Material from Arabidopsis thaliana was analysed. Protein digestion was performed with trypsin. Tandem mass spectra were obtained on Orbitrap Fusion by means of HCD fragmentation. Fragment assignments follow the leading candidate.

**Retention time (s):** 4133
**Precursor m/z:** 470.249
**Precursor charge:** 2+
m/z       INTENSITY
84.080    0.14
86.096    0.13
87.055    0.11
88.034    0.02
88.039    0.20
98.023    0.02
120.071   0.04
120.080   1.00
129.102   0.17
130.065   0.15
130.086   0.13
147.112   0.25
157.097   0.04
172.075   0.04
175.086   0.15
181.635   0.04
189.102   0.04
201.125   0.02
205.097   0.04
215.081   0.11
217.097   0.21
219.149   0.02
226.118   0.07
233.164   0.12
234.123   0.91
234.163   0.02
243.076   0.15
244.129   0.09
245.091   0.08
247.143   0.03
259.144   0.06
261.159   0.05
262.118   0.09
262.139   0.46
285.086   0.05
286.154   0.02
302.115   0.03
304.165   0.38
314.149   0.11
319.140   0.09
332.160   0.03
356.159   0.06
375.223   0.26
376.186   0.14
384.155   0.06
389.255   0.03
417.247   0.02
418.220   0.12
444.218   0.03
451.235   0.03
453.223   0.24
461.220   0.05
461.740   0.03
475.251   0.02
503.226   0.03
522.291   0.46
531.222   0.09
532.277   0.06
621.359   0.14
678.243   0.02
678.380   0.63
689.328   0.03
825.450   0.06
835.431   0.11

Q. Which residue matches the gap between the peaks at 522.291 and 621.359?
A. The gap comes to 99.068. The residue that fits is valine (V), residue mass 99.068.

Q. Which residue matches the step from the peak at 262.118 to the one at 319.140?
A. The distance between the peaks is 57.022, which fits the residue mass of glycine (G), 57.021.

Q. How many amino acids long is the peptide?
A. Length: 8 residues.

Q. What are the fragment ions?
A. 147.11 y1 +K; 262.14 y2 +D; 375.22 y3 +I; 522.29 y4 +F; 621.36 y5 +V; 678.38 y6 +G; 825.45 y7 +F; 262.12 b2 +NF; 319.14 b3 +G; 129.10 y1-H2O; 130.09 y1-NH3; 244.13 y2-H2O; 245.09 b2-NH3; 302.12 b3-NH3; 87.06 a1; 234.12 a2; 461.74 parent-NH3++; 157.10 internal GV; 205.10 internal FG; 219.15 internal VF-CO; 233.16 internal FI-CO; 247.14 internal VF; 261.16 internal FI; 304.17 internal FGV; 376.19 internal FID; 417.25 internal GVFI; 451.24 internal FGVF; 475.25 internal VFID; 84.08 K-NH3 immonium; 86.10 L/I immonium; 88.04 D immonium; 120.08 F immonium

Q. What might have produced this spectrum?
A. {"NFGVFIDK": 0.99}

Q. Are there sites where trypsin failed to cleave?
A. Missed sites: 0.